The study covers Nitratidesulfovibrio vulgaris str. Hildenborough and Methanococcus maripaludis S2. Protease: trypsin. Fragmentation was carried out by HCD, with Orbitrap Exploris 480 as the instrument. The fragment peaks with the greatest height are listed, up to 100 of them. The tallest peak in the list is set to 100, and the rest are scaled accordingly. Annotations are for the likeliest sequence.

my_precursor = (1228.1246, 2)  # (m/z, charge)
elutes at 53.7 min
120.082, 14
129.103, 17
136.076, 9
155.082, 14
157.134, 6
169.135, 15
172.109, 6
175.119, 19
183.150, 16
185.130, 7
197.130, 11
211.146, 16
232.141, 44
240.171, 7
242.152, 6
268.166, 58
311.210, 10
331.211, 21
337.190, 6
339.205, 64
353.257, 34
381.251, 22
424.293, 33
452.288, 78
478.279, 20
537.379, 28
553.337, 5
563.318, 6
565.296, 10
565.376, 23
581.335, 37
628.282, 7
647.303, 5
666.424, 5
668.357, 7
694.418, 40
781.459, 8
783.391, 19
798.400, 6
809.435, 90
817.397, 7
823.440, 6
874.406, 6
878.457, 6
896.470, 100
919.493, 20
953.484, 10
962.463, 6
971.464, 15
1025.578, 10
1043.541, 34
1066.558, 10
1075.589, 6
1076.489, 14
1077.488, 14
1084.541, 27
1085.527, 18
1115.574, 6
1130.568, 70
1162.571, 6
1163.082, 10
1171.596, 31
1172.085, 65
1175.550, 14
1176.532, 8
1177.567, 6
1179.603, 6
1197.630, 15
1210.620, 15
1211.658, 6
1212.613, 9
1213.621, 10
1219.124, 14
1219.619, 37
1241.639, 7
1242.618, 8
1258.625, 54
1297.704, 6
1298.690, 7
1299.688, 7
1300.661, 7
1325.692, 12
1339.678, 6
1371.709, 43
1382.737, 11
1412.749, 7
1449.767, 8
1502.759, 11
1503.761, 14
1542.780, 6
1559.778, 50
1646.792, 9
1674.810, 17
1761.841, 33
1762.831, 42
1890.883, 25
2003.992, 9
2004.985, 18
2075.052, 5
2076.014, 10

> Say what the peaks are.
y1 +R 175.119, y2 +G 232.141, y3 +V 331.211, y4 +F 478.279, y7 +PFS 809.435, y9 +FS 1043.541, y10 +S 1130.568, y11 +Q 1258.625, y12 +L 1371.709, y13 +M 1502.759, y15 +DG 1674.810, y16 +S 1761.841, y17 +E 1890.883, y18 +L 2003.992, y22++ 1171.596, b2 +LP 211.146, b3 +G 268.166, b4 +L 381.251, b5 +A 452.288, b6 +L 565.376, b7 +E 694.418, b8 +S 781.459, b9 +D 896.470, b10 +G 953.484, b11 +M 1084.541, b12 +L 1197.630, b13 +Q 1325.692, b15 +SF 1559.778, b16 +S 1646.792, y20-H2O++ 1085.527, y22-H2O++ 1162.571, y22-NH3++ 1163.082, b9-H2O 878.457, b12-H2O 1179.603, b15-NH3 1542.780, a2 183.150, a3 240.171, a4 353.257, a5 424.293, a6 537.379, a7 666.424, precursor-H2O++ 1219.124, precursor-NH3++ 1219.619, int PG 155.082, int LA-CO 157.134, int LA 185.130, int LQ 242.152, int PGLA 339.205, int PGLALE 581.335, imm F 120.082, y13 isotope 1503.761, y16 isotope 1762.831, y18 isotope 2004.985

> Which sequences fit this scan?
LPGLALESDGMLQSFSPFSFVGR (prob. 0.99)

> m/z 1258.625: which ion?
It is y11 at m/z 1258.625: the last 11 residues (QSFSPFSFVGR), charge 1+.

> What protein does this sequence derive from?
Methyl-accepting chemotaxis protein (DVU_2738, Q727W6, Nitratidesulfovibrio vulgaris), residues 100 to 122.